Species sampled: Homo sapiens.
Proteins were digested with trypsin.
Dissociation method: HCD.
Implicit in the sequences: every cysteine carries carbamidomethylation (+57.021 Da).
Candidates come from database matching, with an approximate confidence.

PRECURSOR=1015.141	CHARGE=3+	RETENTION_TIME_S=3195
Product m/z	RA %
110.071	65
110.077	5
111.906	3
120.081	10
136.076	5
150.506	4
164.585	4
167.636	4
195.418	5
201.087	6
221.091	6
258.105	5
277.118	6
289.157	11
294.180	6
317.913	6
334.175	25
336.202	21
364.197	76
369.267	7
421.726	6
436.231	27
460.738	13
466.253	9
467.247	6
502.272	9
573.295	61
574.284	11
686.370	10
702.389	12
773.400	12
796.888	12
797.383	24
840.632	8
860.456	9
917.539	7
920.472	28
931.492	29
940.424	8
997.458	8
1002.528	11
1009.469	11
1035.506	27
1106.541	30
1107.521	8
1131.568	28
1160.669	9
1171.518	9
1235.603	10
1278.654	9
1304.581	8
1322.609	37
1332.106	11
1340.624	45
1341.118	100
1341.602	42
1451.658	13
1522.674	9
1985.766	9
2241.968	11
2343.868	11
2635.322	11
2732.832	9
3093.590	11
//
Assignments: 289.157 (y2 +NR); 436.231 (y3 +F); 573.295 (y4 +H); 686.370 (y5 +I); 773.400 (y6 +S); 920.472 (y7 +F); 460.738 (y7(2+)); 1035.506 (y8 +D); 1106.541 (y9 +A); 1235.603 (y10 +E); 1322.609 (y11 +S); 1451.658 (y12 +E); 1522.674 (y13 +A); 1171.518 (y21(2+)); 1340.624 (y25(2+)); 364.197 (b3 +[+42.0106]-ALH); 702.389 (b7); 860.456 (b9 +SA); 931.492 (b10 +A); 466.253 (b10(2+)); 1002.528 (b11 +A); 1131.568 (b12 +E); 1278.654 (b13 +F); 796.888 (b16(2+) +ENA); 1304.581 (b25(2+)); 1332.106 (y25-17(2+)); 421.726 (b9-18(2+)); 336.202 (a3); 1009.469 (p-17(3+)); 201.087 (AE internal); 277.118 (EF internal); 110.071 (imm(H)); 120.081 (imm(F)); 1341.118 (y25(2+)+i)
Putative peptide: [+42.0106]-ALHPAAVSAAAEFENAESEADFSIHFNR [0.99]
Share of listed intensity explained: 73% | Bond coverage: 19 of 27 | Measured neutral mass: 3042.401 Da | Residues whose order the peaks leave open: A1-H3, P4-V7, S8-A9, E14-N15, N27-R28